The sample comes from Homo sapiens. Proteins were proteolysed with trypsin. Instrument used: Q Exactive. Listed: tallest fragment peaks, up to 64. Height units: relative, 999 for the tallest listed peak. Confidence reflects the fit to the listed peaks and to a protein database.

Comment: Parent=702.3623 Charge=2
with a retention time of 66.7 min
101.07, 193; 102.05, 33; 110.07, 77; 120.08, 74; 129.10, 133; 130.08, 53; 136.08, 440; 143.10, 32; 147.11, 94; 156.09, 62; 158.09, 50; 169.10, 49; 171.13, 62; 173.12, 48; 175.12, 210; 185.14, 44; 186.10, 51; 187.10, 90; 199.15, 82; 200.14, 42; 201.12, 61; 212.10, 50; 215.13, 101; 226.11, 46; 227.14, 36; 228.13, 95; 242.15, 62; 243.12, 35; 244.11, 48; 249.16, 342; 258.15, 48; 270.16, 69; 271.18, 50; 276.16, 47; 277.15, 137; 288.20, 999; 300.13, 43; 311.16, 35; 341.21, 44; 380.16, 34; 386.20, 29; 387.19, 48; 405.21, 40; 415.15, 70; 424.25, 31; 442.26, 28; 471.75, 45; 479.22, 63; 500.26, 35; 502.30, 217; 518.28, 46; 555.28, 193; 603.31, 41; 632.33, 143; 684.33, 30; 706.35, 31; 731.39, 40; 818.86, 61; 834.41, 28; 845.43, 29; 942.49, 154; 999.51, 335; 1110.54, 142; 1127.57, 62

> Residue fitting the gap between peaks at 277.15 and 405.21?
The two peaks differ by 128.06; this matches glutamine (Q), residue mass 128.06.

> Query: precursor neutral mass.
The neutral mass is 1402.710 Da, from (m/z − 1.00728) × 2.

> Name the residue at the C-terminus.
Lysine, symbol K.

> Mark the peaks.
101.07 -> Q immonium, 136.08 -> Y immonium, 249.16 -> a2, 258.15 -> y2-H2O, 276.16 -> y2, 277.15 -> b2, 387.19 -> y3-H2O, 405.21 -> b3, 471.75 -> y8++, 500.26 -> y9++, 518.28 -> y4, 555.28 -> y10-H2O++, 632.33 -> y5, 731.39 -> y6, 845.43 -> y7, 942.49 -> y8, 999.51 -> b9, 1110.54 -> b10-H2O, 1127.57 -> y10

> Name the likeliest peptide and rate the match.
YLQGPNVNLEEK 0.99

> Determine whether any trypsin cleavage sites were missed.
There are none.

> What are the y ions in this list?
y2, y4, y5, y6, y7, y8, y9 and y10.